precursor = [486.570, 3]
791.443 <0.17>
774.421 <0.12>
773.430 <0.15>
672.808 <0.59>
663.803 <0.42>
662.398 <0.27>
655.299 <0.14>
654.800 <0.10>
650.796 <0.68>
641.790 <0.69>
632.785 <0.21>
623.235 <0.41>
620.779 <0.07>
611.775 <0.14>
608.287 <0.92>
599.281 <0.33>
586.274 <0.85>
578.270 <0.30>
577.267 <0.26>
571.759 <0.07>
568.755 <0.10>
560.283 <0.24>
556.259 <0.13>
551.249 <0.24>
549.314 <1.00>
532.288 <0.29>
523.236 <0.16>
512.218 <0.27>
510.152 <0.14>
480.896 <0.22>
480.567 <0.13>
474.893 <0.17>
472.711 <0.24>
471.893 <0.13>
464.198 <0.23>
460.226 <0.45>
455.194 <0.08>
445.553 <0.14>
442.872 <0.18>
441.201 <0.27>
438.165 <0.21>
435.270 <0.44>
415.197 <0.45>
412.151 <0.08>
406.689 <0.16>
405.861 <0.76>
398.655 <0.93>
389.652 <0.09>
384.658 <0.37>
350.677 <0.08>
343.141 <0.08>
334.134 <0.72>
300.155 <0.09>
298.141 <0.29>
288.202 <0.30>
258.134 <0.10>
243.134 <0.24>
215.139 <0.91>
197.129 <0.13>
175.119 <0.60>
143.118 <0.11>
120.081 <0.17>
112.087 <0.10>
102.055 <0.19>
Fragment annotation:
y1 +R	175.119
y2 +L	288.202
y3 +F	435.270
y4 +N	549.314
y5 +I	662.398
y6 +E	791.443
y7++ +D[Cation:Ca]	472.711
y8++ +T	523.236
y10++ +GL	608.287
y10+++	405.861
y11++ +E	672.808
b2 +LE	243.134
b3 +G	300.155
y4-NH3	532.288
y6-H2O	773.430
y6-NH3	774.421
y7-NH3++	464.198
y10-H2O++	599.281
y11-H2O++	663.803
a2	215.139
precursor-H2O+++	480.567
precursor-NH3+++	480.896
int. D[Cation:Ca]EIN	510.152
imm(E)	102.055
imm(R-NH3)	112.087
imm(F)	120.081
Candidates:
  LEGLTDEINFLR + a calcium ion in place of two protons (+37.947 Da) (site open) (prob. 90%)
Protein match: Keratin, type II cytoskeletal 8 (KRT8, P05787)
Species: Homo sapiens

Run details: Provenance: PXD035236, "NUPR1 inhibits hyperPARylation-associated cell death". Sample species: Homo sapiens. Sample details: strain: MiaPaCa-2; material: cell lysate immunoprecipitate; genotype: Flag-NUPR1 overexpression; treatment: glucose starvation; time: 24 h; extract: anti-Flag immunoprecipitation. The sample was digested using trypsin. Data were collected with HCD fragmentation on Q Exactive Plus.